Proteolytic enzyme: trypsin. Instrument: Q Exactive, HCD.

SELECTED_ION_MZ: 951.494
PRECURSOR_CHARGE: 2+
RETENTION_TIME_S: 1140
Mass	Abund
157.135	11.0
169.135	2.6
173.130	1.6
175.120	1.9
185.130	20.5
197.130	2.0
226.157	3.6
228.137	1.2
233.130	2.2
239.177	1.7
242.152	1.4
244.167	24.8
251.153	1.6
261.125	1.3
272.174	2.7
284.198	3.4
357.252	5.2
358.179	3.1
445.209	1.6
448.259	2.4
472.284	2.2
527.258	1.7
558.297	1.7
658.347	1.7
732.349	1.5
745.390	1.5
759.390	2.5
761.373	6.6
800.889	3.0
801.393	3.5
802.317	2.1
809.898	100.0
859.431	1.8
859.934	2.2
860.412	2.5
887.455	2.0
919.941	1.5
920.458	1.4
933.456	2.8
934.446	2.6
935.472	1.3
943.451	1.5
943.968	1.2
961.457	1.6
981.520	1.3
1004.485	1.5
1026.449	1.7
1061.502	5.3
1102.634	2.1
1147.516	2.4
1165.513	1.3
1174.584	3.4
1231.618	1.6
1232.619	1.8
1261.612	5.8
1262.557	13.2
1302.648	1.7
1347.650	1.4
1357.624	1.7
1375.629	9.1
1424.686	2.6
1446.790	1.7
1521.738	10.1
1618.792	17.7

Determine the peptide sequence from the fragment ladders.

Precursor m/z = 951.494, charge = 2+, neutral mass = 1900.973 Da.

In the y series, reading runs from the C-terminus and begins at water plus a proton (19.018):
y2 244.167: +225.149 = possibly K + P (order not shown)
y3 357.252: +113.085 = L/I
y4 472.284: +115.032 = D
y(n) 658.347: +186.063 = possibly W, or A + D, or E + G (order not shown)
y(n) 759.390: +101.043 = T
y(n) 887.455: +128.065 = Q
y(n) 1061.502: +174.047 = possibly S + S
y(n) 1174.584: +113.082 = L/I
y(n) 1261.612: +87.028 = S
y(n) 1424.686: +163.074 = Y
y(n) 1521.738: +97.052 = P
y(n) 1618.792: +97.054 = P
What remains between the final y ion and the whole peptide (MH+)? 283.19 = an unread stretch

b series, N-terminal residue first, counted from a proton (1.007):
b2 185.130: +184.123 = possibly A + L/I (order not shown)
b3 284.198: +99.068 = V

Partial sequence: [gap 184.123]VPPYSL[gap 174.047]QT[gap 186.063]DL[gap 225.149]. L stands for leucine or isoleucine, which have the same mass.

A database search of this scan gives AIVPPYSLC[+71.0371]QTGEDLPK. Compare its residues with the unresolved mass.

The gap of 184.123 is AI, calculated 184.121.
The gap of 174.047 is C[+71.0371], calculated 174.046.
The gap of 186.063 is GE, calculated 186.064.
The gap of 225.149 is PK, calculated 225.148.
The peptide's calculated mass is 1900.960 Da.

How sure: fairly high
Annotation: a2 (157.135); internal VP-CO (169.135); b2 (185.130); internal VP (197.130); y2-H2O (226.157); internal PY-CO (233.130); y2 (244.167); internal PY (261.125); b3 (284.198); y3 (357.252); internal PPY (358.179); internal PPYS (445.209); y4 (472.284); internal PPYSL (558.297); y6 (658.347); y7 (759.390); y13++ (761.373); y14-H2O++ (800.889); y14-NH3++ (801.393); y14++ (809.898); y15++ (859.431); y15++ iso1 (859.934); y8 (887.455); y9 (1061.502); y10 (1174.584); y11 (1261.612); y12 (1424.686); y13 (1521.738); y14 (1618.792)